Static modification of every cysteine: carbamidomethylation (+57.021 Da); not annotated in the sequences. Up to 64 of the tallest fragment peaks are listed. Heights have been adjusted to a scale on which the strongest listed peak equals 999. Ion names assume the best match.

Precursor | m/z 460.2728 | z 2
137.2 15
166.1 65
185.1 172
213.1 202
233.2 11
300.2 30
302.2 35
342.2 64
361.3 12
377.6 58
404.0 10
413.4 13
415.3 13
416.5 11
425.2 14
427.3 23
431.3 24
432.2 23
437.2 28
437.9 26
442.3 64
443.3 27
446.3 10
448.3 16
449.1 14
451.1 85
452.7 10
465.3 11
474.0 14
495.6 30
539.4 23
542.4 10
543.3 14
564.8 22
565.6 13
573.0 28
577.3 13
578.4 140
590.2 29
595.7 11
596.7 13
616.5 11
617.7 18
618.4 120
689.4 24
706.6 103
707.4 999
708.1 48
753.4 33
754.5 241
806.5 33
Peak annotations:
166.1,y1
185.1,a2
213.1,b2
302.2,y2
342.2,b3
427.3,a4
451.1,parent-H2O^2+
578.4,y4
618.4,b5
689.4,y5-H2O
707.4,y5
754.5,b6
806.5,y6
Best candidate: LVELYK(+8)F
Posterior probability: 99%
PTMs: a heavy SILAC label on K6; Calculated monoisotopic mass: 918.5306 Da; Mass error: +0.5 ppm; Explained intensity: 72%; Bond coverage: 5 of 6; Protein: Capsular polysaccharide biosynthesis protein CapI (capI, A0A0H3KA17); Protein's organism: Staphylococcus aureus

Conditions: The material is from Staphylococcus aureus subsp. aureus str. Newman. Peptides were produced with trypsin as the protease. The spectra were recorded with CID fragmentation. Expect fragment mass errors of up to 0.5 m/z.